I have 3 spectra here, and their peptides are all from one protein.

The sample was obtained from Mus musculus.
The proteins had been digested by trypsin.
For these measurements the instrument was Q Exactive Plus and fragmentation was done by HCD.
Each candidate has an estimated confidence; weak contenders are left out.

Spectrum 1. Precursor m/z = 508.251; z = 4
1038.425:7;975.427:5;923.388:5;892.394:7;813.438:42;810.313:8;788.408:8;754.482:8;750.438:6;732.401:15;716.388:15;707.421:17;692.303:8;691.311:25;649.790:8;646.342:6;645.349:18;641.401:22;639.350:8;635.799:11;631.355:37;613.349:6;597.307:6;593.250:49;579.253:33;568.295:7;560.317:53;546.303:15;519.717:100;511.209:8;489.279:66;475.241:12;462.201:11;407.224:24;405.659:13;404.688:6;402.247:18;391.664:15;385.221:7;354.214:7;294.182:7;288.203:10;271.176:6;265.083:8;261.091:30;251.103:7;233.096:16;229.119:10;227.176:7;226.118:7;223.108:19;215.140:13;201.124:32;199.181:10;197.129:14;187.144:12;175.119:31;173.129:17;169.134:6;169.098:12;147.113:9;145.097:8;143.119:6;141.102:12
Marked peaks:
175.119 → y1
288.203 → y2
402.247 → y3
489.279 → y4
560.317 → y5
631.355 → y6
732.401 → y7
810.313 → b7
405.659 → b7^2
462.201 → b8^2
1038.425 → b9
519.717 → b9^2
593.250 → b10^2
649.790 → b11^2
271.176 → y2-NH3
385.221 → y3-NH3
613.349 → y6-H2O
691.311 → b12-H2O^2
187.144 → internal IT-CO
197.129 → internal IT-H2O
215.140 → internal IT
229.119 → internal ID
Best hit: DDDRNGHIDFITAASNLR
Confidence in the match: 0.99
Apparently also in the isolation window: ISMEKGDMITLPAGIYHR, 4+, precursor 508.77. Ions: b2 201.124, y3 475.241, y5 645.349, y6 716.388, y7 813.438, b8 892.394

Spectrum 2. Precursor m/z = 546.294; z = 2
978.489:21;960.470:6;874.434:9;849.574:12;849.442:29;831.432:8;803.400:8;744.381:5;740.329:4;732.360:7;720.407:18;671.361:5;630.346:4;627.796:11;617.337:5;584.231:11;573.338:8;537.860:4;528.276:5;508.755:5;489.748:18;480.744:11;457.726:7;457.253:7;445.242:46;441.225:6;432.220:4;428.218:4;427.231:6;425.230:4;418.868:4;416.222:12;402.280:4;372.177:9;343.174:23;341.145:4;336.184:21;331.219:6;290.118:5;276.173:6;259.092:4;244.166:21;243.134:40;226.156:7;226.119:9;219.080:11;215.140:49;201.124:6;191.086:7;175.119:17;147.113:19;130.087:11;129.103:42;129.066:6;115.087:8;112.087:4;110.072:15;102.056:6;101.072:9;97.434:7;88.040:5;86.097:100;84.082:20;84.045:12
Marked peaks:
147.113 → y1
445.242 → y4
573.338 → y5
720.407 → y6
849.442 → y7
425.230 → y7^2
978.489 → y8
489.748 → y8^2
243.134 → b2
372.177 → b3
831.432 → b7
416.222 → b7^2
129.103 → y1-H2O
130.087 → y1-NH3
427.231 → y4-H2O
428.218 → y4-NH3
960.470 → y8-H2O
480.744 → y8-H2O^2
215.140 → a2
226.156 → internal KP
259.092 → internal EE
276.173 → internal FK
84.045 → Imm-E-H2O
84.082 → Imm-K-NH3
86.097 → Imm-L/I
102.056 → Imm-E
Best hit: IEEFKPSNK
Confidence in the match: 0.99

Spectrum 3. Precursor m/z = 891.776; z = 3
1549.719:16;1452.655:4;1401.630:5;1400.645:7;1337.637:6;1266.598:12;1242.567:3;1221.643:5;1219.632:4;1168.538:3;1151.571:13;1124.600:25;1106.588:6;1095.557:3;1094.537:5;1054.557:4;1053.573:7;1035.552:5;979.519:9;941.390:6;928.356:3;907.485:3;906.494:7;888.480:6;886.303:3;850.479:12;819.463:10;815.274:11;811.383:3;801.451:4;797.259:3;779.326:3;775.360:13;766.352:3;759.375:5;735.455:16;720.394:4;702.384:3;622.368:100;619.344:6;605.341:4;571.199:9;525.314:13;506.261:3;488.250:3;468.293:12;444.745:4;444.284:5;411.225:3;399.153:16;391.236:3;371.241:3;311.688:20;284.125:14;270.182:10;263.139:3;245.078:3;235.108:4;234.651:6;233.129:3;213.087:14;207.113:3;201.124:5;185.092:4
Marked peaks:
371.241 → y3
468.293 → y4
234.651 → y4^2
525.314 → y5
622.368 → y6
311.688 → y6^2
735.455 → y7
850.479 → y8
979.519 → y9
1151.571 → y11
1266.598 → y12
1337.637 → y13
1452.655 → y14
1549.719 → y15
775.360 → y15^2
391.236 → b3
506.261 → b4
619.344 → b5
720.394 → b6
819.463 → b7
906.494 → b8
1053.573 → b9
1124.600 → b10
1221.643 → b11
605.341 → y6-NH3
766.352 → y15-H2O^2
488.250 → b4-H2O
702.384 → b6-H2O
801.451 → b7-H2O
888.480 → b8-H2O
444.745 → b8-H2O^2
1035.552 → b9-H2O
1106.588 → b10-H2O
185.092 → internal PD-CO
201.124 → internal TV
207.113 → internal SF-CO
213.087 → internal PD
235.108 → internal SF
245.078 → internal DE
263.139 → internal YV
284.125 → internal APD
399.153 → internal PDAD
571.199 → internal PDADGD
Best hit: KYVDLTVSFAPDADGDEDLPGPPVR
Confidence in the match: 0.99

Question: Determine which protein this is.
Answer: Ubiquitin-like modifier-activating enzyme 6 (Uba6, Q8C7R4).

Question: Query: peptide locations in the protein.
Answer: IEEFKPSNK (792-800), DDDRNGHIDFITAASNLR (852-869), KYVDLTVSFAPDADGDEDLPGPPVR (1020-1044).

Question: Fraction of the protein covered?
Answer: 52 of 1053 residues covered (5%).